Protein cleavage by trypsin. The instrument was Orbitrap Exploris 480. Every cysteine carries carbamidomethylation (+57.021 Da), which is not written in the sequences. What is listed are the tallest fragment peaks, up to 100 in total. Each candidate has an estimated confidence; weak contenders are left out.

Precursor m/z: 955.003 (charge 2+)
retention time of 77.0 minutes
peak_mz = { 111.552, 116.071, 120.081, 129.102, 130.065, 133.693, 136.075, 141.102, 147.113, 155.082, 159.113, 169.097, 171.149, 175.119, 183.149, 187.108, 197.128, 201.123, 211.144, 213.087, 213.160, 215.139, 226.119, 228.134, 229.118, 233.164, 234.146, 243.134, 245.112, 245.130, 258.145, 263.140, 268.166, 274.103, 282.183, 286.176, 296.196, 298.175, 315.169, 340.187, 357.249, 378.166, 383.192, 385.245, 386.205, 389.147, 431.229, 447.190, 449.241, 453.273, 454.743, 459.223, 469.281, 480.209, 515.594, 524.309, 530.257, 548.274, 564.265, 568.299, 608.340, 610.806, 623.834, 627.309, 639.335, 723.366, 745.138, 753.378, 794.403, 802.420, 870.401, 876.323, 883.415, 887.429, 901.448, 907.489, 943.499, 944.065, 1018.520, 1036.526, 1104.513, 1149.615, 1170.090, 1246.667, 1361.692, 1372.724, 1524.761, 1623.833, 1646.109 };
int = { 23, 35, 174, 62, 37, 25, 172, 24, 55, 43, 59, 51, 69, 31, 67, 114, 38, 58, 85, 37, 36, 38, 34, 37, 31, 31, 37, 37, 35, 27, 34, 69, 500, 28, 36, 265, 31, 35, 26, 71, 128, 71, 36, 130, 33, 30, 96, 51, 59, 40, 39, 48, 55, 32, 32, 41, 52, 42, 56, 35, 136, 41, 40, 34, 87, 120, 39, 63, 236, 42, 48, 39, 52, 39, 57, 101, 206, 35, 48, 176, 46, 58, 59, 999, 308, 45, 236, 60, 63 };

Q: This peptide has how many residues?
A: 17 residues long.

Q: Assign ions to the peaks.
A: {"147.113": "y1", "234.146": "y2", "608.340": "y5", "723.366": "y6", "794.403": "y7", "907.489": "y8", "1036.526": "y9", "1149.615": "y10", "1246.667": "y11", "623.834": "y11++", "1361.692": "y12", "1524.761": "y13", "1623.833": "y14", "187.108": "b2", "286.176": "b3", "385.245": "b4", "129.102": "y1-H2O", "1018.520": "y9-H2O", "169.097": "b2-H2O", "268.166": "b3-H2O", "159.113": "a2", "357.249": "a4", "183.149": "int PI-CO", "201.123": "int LS", "211.144": "int PI", "213.087": "int DP", "215.139": "int IE-CO", "243.134": "int IE", "263.140": "int VY", "340.187": "int PIE", "378.166": "int VYD", "449.241": "int SVVY", "453.273": "int PIEI", "524.309": "int PIEIA", "639.335": "int PIEIAD", "120.081": "Imm-F", "136.075": "Imm-Y"}

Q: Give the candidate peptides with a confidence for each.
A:
- VSVVYDPIEIADNFLSK | 0.99